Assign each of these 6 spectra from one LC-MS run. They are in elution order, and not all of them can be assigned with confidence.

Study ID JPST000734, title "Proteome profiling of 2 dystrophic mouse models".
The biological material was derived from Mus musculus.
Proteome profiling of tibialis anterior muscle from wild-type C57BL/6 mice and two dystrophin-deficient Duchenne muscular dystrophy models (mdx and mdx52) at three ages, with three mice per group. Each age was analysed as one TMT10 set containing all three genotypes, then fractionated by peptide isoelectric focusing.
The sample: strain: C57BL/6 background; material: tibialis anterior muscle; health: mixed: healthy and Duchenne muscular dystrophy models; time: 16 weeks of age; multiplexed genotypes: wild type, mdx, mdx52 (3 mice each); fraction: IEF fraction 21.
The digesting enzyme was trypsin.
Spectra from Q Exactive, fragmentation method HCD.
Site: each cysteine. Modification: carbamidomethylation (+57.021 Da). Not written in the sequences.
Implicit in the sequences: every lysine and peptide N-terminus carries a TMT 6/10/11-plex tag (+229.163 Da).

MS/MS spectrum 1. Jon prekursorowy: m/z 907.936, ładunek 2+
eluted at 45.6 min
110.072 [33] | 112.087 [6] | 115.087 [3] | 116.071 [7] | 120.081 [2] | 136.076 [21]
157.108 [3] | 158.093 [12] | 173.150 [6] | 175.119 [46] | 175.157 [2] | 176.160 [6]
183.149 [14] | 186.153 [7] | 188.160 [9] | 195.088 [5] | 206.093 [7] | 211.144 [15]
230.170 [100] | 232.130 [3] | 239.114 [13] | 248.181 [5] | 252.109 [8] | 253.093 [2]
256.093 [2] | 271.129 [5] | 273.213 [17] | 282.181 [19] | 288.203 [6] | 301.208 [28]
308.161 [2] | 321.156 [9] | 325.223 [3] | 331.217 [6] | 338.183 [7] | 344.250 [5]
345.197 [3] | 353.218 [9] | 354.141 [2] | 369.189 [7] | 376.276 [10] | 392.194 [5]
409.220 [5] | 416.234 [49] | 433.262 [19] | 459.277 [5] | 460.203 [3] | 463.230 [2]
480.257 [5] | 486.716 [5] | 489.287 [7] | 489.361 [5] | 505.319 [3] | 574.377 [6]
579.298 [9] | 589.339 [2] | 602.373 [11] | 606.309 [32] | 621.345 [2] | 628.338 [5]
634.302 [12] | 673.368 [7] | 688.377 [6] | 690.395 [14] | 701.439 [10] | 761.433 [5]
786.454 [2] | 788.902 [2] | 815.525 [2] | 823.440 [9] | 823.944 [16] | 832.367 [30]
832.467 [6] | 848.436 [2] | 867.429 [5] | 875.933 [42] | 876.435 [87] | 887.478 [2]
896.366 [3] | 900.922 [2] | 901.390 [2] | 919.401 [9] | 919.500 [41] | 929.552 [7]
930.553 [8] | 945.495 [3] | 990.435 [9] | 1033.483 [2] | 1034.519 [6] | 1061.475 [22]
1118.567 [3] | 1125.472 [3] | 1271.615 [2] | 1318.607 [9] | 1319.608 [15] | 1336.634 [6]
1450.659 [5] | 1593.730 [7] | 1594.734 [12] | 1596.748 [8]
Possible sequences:
#1 ADW(+31.99)M(+15.99)DSAAPLAAYR	probable
Fragment assignments: 112.087: imm. R-17, 136.076: imm. Y, 157.108: y1-18, 158.093: y1-17, 175.119: y1, 230.170: cleaved tag, 273.213: a1, 282.181: int(APL), 301.208: b1, 321.156: y2-17, 338.183: y2, 353.218: int(AAPL), 392.194: y3-17, 409.220: y3, 416.234: b2, 463.230: y4-17, 480.257: y4, 606.309: a3, 634.302: b3, 673.368: y6-17, 690.395: y6, 761.433: y7, 832.367: b5-64, 832.467: y8, 875.933: precursor-64^2, 876.435: precursor-64^2 M+1, 896.366: b5, 919.401: b6-64, 919.500: y9, 990.435: b7-64, 1034.519: y10, 1061.475: b8-64, 1125.472: b8, 1271.615: b10-64, 1450.659: y13-64

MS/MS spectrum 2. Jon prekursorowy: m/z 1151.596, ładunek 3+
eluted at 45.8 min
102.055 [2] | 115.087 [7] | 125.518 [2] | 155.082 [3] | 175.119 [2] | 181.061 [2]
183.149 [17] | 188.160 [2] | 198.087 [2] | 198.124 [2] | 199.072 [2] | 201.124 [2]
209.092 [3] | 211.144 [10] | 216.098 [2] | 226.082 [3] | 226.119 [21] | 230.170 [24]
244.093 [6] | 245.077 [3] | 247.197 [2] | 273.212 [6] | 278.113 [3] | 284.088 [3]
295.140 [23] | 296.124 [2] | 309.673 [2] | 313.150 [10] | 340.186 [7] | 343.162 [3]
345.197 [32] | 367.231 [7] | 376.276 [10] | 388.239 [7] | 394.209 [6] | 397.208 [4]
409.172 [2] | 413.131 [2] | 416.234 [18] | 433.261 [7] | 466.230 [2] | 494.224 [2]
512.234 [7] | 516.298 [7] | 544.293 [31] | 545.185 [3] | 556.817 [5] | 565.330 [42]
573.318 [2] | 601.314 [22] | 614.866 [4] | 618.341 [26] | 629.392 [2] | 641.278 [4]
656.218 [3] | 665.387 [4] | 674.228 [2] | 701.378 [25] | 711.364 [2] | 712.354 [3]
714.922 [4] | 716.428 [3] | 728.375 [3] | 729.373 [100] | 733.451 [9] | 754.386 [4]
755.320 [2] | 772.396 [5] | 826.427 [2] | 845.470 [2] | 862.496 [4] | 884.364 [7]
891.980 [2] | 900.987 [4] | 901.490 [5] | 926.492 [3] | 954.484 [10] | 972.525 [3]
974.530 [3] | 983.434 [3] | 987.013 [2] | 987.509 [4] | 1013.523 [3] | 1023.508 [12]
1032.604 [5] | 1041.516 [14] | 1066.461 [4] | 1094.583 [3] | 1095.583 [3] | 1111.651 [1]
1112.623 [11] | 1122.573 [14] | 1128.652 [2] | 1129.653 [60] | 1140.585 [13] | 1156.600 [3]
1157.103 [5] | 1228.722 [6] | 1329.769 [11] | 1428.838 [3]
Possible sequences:
#1 DAQGQPQSVPIEGDENEVTVPGLESNRK at M+1	confident
Fragment assignments: 102.055: imm. E, 155.082: int(PG), 183.149: int(PI-28), 198.087: int(QS-18), 198.124: int(QP-28), 201.124: int(VT), 211.144: int(PI), 216.098: int(QS), 226.082: int(EN-18), 226.119: int(QP), 230.170: cleaved tag, 244.093: int(EN), 245.077: int(DE), 295.140: int(PQS-18), 313.150: int(PQS), 340.186: int(PIE), 343.162: int(NEV), 345.197: b1, 367.231: y4^2, 376.276: y1, 388.239: a2, 397.208: int(PIEG), 416.234: b2, 512.234: int(PIEGD), 516.298: a3, 544.293: b3, 556.817: y8-17^2, 565.330: y8^2, 573.318: a4, 601.314: b4, 614.866: y9^2, 629.392: y3-17, 641.278: int(PIEGDE), 665.387: y10^2, 701.378: a5, 711.364: b5-18, 714.922: y11^2, 716.428: y4-17, 729.373: b5, 733.451: y4, 826.427: b6, 845.470: y5-17, 862.496: y5, 891.980: y14-18^2, 900.987: y14^2, 901.490: y14^2 M+1, 926.492: a7, 954.484: b7, 987.013: y16^2, 987.509: y16^2 M+1, 1013.523: a8, 1023.508: b8-18, 1032.604: y7, 1041.516: b8, 1111.651: y8-18, 1112.623: y8-17, 1122.573: b9-18, 1129.653: y8, 1140.585: b9, 1156.600: y19^2, 1157.103: y19^2 M+1, 1228.722: y9, 1329.769: y10, 1428.838: y11

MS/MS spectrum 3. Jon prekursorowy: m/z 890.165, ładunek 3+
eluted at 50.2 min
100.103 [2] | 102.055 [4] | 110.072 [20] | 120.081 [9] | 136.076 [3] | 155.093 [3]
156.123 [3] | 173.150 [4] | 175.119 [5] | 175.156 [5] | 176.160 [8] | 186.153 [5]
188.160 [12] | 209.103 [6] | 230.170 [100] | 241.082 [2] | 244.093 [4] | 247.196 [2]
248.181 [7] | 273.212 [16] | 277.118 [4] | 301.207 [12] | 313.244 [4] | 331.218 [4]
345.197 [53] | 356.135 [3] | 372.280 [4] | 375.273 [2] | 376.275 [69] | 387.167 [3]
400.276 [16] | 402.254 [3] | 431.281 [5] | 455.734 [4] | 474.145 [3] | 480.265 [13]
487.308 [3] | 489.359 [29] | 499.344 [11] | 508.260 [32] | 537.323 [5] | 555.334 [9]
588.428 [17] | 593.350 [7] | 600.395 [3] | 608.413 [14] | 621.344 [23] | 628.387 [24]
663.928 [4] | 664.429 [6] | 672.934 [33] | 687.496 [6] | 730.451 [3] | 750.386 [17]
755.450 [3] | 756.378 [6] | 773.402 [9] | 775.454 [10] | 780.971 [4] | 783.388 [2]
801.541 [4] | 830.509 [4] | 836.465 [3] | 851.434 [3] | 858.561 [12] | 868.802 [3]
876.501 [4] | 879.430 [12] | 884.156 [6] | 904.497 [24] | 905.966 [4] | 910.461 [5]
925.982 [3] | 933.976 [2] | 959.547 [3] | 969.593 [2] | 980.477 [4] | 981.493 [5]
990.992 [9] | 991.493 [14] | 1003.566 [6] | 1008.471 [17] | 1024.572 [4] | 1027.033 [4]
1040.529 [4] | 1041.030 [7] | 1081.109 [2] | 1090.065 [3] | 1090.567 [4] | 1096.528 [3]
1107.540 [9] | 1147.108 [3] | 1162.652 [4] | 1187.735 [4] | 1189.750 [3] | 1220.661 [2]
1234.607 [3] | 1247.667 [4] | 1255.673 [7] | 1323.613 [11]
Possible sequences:
#1 DYIEEEVTDEKGNVVLK at M+1	confident
Fragment assignments: 102.055: imm. E, 136.076: imm. Y, 230.170: cleaved tag, 345.197: b1, 376.275: y1, 480.265: a2, 487.308: int(EK), 489.359: y2, 508.260: b2, 588.428: y3, 593.350: a3, 608.413: y7^2, 621.344: b3, 663.928: y8-18^2, 664.429: y8-18^2 M+1, 672.934: y8^2, 687.496: y4, 730.451: y9^2, 750.386: b4, 780.971: y10^2, 801.541: y5, 830.509: y11^2, 851.434: a5, 858.561: y6, 879.430: b5, 884.156: precursor-17^3, 933.976: b12^2, 959.547: y13^2, 980.477: a6, 990.992: b13^2, 991.493: b13^2 M+1, 1008.471: b6, 1040.529: b14^2, 1041.030: b14^2 M+1, 1090.065: b15^2, 1090.567: b15^2 M+1, 1107.540: b7, 1323.613: b9

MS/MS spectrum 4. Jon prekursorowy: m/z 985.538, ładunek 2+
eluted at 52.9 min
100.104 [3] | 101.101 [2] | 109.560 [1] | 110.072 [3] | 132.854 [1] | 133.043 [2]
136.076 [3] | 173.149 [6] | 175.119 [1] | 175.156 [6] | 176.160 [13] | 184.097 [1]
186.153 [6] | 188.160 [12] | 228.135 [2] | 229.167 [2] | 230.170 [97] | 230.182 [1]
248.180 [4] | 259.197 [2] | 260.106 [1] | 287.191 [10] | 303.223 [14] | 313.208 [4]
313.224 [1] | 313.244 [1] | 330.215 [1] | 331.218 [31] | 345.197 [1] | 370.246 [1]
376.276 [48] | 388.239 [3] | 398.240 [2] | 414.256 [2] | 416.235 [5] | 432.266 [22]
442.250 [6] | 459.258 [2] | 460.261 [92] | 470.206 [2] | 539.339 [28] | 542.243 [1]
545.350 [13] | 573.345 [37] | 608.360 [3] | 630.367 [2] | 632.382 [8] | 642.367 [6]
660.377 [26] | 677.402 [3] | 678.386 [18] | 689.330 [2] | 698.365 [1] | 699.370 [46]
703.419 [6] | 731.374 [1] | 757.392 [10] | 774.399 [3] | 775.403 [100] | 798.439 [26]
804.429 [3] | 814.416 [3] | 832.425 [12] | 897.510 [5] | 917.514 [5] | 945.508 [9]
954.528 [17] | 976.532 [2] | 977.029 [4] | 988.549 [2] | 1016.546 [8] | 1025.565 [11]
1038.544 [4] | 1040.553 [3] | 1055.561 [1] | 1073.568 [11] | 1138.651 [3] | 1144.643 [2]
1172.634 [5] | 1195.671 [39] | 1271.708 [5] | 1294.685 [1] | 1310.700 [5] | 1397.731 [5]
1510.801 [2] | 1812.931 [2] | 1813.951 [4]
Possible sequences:
#1 TELSN(+0.98)GLAGVVCYK	confident
Fragment assignments: 133.043: imm. C(cam), 136.076: imm. Y, 228.135: int(AGV), 230.170: cleaved tag, 260.106: int(VC), 303.223: a1, 331.218: b1, 376.276: y1, 432.266: a2, 442.250: b2-18, 460.261: b2, 539.339: y2, 545.350: a3, 573.345: b3, 632.382: a4, 642.367: b4-18, 660.377: b4, 699.370: y3, 757.392: b5-18, 775.403: b5, 798.439: y4, 804.429: a6, 814.416: b6-18, 832.425: b6, 897.510: y5, 917.514: a7, 945.508: b7, 954.528: y6, 976.532: precursor-18^2, 977.029: precursor-17^2, 988.549: a8, 1016.546: b8, 1025.565: y7, 1055.561: b9-18, 1073.568: b9, 1138.651: y8, 1144.643: a10, 1172.634: b10, 1195.671: y9, 1271.708: b11, 1310.700: y10, 1397.731: y11, 1510.801: y12

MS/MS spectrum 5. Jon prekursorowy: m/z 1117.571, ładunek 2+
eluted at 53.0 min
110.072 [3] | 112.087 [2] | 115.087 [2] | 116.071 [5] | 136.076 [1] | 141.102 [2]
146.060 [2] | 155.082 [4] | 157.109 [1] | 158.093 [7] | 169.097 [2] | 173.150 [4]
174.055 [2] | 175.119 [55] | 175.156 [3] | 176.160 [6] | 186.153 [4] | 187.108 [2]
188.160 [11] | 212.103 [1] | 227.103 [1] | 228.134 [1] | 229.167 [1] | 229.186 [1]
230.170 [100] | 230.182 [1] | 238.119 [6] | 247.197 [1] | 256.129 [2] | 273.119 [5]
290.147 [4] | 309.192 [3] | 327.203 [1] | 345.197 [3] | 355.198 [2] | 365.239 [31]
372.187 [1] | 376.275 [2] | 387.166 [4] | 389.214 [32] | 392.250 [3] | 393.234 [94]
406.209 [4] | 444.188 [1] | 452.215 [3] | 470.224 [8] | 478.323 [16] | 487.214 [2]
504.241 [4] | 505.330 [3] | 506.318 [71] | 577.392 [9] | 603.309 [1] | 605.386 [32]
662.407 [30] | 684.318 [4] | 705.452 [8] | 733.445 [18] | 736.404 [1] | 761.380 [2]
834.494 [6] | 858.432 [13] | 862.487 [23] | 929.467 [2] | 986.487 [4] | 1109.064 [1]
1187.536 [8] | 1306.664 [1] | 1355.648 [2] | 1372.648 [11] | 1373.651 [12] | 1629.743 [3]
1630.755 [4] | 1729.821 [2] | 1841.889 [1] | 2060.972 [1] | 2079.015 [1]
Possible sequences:
#1 YLVGAEPAW(+31.99)GAPGTVDVDR	probable
Fragment assignments: 112.087: imm. R-17, 136.076: imm. Y, 141.102: int(PA-28), 155.082: int(PG), 157.109: y1-18, 158.093: y1-17, 169.097: int(PA), 175.119: y1, 227.103: int(EP), 228.134: int(VGA), 230.170: cleaved tag, 238.119: int(PGT-18), 256.129: int(PGT), 273.119: y2-17, 290.147: y2, 355.198: int(PGTV), 365.239: a1, 372.187: y3-17, 387.166: int(PAW(+31.99)), 389.214: y3, 393.234: b1, 444.188: int(PAW(+31.99)G), 470.224: int(PGTVD), 478.323: a2, 487.214: y4-17, 504.241: y4, 506.318: b2, 577.392: a3, 603.309: y5, 605.386: b3, 662.407: b4, 705.452: a5, 733.445: b5, 761.380: y7, 834.494: a6, 858.432: y8, 862.487: b6, 929.467: y9, 986.487: y10, 1109.064: precursor-17^2, 1187.536: y11-17, 1372.648: y13, 1373.651: y13 M+1, 1629.743: y16, 1630.755: y16 M+1, 1841.889: y18

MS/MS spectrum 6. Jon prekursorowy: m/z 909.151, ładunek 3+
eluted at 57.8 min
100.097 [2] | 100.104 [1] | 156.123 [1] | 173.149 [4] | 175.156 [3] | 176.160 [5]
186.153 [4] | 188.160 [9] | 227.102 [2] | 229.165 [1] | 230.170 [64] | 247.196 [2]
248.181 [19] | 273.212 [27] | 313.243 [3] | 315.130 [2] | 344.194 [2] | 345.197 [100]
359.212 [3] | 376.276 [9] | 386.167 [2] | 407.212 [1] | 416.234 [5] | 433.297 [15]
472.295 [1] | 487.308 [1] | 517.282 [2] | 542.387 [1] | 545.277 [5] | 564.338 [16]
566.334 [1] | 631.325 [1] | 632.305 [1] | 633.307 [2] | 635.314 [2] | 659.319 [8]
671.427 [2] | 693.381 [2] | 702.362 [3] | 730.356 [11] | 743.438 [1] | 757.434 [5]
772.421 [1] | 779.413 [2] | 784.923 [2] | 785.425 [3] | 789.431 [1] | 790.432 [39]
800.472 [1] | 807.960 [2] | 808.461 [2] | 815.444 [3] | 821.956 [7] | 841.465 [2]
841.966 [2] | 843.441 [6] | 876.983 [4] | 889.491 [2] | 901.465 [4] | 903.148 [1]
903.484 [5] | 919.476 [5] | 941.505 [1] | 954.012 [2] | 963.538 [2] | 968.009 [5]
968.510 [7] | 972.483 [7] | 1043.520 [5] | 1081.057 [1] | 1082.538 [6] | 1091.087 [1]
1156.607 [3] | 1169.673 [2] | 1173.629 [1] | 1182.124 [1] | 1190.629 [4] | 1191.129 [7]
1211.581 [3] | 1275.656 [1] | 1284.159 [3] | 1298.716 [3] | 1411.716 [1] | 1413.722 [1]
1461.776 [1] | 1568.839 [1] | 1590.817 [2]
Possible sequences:
#1 EGENAKM(+15.99)ENLYTALR(+14.02)NIDR	unlikely
#2 EGENAKM(+15.99)ENLYTALRNID(+14.02)R	unlikely
#3 EGENAKM(+15.99)E(+14.02)NLYTALRNIDR	unlikely
Fragment assignments, assuming the first: 230.170: cleaved tag, 344.194: y5^2, 359.212: b1, 416.234: b2, 545.277: b3, 631.325: a4, 659.319: b4, 702.362: a5, 730.356: b5, 800.472: y6, 903.148: precursor-18^3, 1091.087: y16^2, 1590.817: b10